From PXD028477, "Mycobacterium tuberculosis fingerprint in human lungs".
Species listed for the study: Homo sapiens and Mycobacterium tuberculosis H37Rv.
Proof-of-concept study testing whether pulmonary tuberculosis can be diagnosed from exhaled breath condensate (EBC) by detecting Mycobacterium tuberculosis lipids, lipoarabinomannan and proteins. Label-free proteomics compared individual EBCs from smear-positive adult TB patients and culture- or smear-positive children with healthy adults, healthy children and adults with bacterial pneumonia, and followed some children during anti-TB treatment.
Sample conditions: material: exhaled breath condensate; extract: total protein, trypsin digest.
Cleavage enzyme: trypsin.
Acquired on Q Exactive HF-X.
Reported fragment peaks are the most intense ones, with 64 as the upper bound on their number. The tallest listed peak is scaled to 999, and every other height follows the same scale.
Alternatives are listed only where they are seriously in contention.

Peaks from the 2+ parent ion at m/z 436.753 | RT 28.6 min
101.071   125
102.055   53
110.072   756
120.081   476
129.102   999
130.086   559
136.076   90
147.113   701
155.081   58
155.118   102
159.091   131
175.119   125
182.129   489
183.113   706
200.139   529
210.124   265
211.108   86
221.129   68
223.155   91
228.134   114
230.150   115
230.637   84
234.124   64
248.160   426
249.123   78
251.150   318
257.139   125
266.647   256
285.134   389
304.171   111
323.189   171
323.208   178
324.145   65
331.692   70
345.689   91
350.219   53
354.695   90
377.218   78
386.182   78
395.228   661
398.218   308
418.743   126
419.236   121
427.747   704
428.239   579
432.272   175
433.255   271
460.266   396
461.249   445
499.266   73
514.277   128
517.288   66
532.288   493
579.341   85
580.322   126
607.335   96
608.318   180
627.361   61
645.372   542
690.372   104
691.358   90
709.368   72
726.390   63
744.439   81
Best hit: QVLHFTK 0.60 / QVLHTFK 0.10 / other 0.30
Measured neutral mass: 871.491 Da
Interpreted peaks, assuming the first:
  147.113 y1 +K
  248.160 y2 +T
  395.228 y3 +F
  532.288 y4 +H
  266.647 y4++
  645.372 y5 +L
  323.189 y5++
  744.439 y6 +V
  228.134 b2 +QV
  726.390 b6
  129.102 y1-H2O
  130.086 y1-NH3
  230.150 y2-H2O
  377.218 y3-H2O
  514.277 y4-H2O
  627.361 y5-H2O
  210.124 b2-H2O
  211.108 b2-NH3
  323.208 b3-H2O
  460.266 b4-H2O
  461.249 b4-NH3
  230.637 b4-H2O++
  607.335 b5-H2O
  608.318 b5-NH3
  304.171 b5-H2O++
  709.368 b6-NH3
  354.695 b6-H2O++
  101.071 a1
  200.139 a2
  427.747 precursor-H2O++
  428.239 precursor-NH3++
  221.129 internal FT-CO
  223.155 internal LH-CO
  249.123 internal FT
  251.150 internal LH
  257.139 internal HF-CO
  285.134 internal HF
  350.219 internal VLH
  386.182 internal HFT
  398.218 internal LHF
  499.266 internal LHFT
  110.072 immonium H
  120.081 immonium F